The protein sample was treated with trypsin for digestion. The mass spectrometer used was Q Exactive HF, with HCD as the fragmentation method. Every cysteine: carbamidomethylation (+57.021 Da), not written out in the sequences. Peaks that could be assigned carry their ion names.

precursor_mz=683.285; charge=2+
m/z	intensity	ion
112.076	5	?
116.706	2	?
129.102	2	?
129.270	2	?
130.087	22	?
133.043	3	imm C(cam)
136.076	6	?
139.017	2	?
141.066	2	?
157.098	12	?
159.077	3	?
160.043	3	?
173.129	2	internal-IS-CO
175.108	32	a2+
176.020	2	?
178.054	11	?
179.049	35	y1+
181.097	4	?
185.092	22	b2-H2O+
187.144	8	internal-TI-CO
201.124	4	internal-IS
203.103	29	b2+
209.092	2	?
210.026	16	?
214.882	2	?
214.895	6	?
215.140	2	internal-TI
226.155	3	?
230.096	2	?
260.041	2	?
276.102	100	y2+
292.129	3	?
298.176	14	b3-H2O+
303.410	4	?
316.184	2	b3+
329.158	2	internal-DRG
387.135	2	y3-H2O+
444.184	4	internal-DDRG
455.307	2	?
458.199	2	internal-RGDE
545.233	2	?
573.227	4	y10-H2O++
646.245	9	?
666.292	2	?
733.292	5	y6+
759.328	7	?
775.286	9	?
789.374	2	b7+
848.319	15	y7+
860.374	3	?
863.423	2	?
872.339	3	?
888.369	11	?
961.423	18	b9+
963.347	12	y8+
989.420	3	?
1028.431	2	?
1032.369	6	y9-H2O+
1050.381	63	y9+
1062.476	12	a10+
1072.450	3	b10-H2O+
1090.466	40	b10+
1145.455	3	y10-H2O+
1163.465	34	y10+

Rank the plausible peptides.
  TTISDDRGDEPC (secure)